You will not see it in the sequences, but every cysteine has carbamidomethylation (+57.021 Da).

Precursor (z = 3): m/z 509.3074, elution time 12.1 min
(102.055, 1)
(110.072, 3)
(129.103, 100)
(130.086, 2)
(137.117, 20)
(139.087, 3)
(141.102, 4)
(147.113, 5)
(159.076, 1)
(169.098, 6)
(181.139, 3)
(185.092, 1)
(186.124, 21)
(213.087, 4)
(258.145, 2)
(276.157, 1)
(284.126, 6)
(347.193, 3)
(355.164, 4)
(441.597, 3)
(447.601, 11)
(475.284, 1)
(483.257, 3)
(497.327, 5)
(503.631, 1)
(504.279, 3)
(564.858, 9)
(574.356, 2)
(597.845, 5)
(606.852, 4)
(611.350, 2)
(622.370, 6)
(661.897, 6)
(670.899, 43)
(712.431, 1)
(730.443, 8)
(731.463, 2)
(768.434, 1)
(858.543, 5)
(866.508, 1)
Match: GKPDAAKKGVVKAEK
Confidence: firm, 99%
Molecular formula: C67H120N20O20; Calculated monoisotopic mass: 1524.8988 Da; Intensity explained: 80%; Bond coverage: 10 of 14; Source protein: High mobility group protein B1 (HMGB1, P09429); Precursor neutral mass: 1524.900 Da
Matched peaks:
147.113,y1
276.157,y2
347.193,y3
475.284,y4
574.356,y5
730.443,y7
858.543,y8
564.858,y11++
622.370,y12++
670.899,y13++
447.601,y13+++
186.124,b2
129.103,y1-H2O
130.086,y1-NH3
258.145,y2-H2O
712.431,y7-H2O
661.897,y13-H2O++
169.098,b2-NH3
503.631,parent-NH3+++
284.126,internal PDA
355.164,internal PDAA
483.257,internal PDAAK
611.350,internal PDAAKK
102.055,E immonium

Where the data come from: Species of origin: Homo sapiens. Conditions of this sample: material: cell lysate; method: SILAC, Q Exactive; silac pair: MCF-10A vs MCF-7. Digestion protease: trypsin. Fragmentation used: HCD.